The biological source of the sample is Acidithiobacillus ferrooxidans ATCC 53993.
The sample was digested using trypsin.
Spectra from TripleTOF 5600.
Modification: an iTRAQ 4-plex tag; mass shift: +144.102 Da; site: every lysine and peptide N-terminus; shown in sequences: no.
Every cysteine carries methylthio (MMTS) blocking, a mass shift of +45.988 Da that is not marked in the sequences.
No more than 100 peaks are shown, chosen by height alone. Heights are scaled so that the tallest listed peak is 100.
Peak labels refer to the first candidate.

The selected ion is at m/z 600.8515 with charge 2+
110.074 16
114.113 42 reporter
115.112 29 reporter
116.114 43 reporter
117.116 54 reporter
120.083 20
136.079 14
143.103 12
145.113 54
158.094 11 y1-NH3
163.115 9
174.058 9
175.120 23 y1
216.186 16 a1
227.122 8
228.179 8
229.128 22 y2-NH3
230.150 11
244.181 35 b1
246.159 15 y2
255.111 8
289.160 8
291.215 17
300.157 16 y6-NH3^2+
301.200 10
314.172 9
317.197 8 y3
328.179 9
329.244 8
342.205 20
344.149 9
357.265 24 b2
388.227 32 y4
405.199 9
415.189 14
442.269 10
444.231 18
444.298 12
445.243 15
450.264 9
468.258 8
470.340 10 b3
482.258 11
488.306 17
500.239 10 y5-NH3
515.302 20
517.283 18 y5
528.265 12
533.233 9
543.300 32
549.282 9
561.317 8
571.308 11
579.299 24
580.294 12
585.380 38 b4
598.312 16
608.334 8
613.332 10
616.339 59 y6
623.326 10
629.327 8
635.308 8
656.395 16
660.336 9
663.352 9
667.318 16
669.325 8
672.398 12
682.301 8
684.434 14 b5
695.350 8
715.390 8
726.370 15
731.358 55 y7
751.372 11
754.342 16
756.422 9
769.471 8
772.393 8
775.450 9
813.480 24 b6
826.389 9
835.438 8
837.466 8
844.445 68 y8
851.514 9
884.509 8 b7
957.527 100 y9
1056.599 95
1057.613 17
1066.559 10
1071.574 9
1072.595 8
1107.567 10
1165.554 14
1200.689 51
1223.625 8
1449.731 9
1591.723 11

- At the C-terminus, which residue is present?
  Arginine (R).

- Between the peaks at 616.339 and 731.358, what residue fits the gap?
  The residue matching the gap of 115.019 is aspartate (D), residue mass 115.027.

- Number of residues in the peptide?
  Number of residues: 10.

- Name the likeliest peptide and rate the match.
  VLLDVEAAAR [99%]

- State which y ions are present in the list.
  y1, y2, y3, y4, y5, y6, y7, y8 and y9.

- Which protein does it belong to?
  Large ribosomal subunit protein uL4 (rplD, B5ELY0), residues 190 to 199.

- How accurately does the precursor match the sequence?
  From the calculated m/z, 600.8571, an error of -9.3 ppm follows.